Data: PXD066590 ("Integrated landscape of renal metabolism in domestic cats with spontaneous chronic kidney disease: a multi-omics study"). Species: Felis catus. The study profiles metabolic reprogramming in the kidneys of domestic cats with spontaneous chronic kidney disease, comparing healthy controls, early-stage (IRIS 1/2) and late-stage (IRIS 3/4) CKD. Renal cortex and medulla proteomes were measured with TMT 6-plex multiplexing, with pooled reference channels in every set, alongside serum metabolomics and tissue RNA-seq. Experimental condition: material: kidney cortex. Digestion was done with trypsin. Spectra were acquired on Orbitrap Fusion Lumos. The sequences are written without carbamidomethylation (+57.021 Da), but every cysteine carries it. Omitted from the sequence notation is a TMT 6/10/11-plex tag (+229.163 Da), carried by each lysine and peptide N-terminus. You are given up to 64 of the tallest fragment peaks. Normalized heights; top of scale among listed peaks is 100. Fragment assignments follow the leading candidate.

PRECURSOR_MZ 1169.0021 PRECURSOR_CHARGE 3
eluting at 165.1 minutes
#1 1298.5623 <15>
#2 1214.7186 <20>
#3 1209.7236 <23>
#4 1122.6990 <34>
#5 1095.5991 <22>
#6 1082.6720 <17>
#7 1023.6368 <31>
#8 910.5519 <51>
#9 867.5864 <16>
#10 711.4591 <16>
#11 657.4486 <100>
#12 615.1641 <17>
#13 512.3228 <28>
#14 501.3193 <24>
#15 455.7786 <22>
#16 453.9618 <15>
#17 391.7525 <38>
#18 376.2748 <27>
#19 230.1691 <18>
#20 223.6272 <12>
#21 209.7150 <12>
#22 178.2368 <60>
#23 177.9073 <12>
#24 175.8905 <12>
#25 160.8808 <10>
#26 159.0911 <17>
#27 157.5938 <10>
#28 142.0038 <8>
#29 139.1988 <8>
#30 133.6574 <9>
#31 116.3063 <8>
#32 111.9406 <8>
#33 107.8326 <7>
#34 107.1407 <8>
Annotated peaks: {"y4": 657.45, "b7": 910.55, "b9": 1122.70, "b8": 1023.64, "y1": 376.27, "b3": 501.32, "b10": 1209.72, "tag ion": 230.17, "y9": 1082.67, "imm(W)": 159.09, "b5": 711.46, "y6": 867.59}
Top hit: GLTPLAQIVSWSQVGVEPSIMGTGPIPAIK
Confidence: probable
Modifications: only the fixed ones
Intensity explained: 51%
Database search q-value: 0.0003
Protein match: Acetyl-CoA acetyltransferase 2 (HMGCLL1, A0ABI7Z4M2)
Observed mass: 3503.984 Da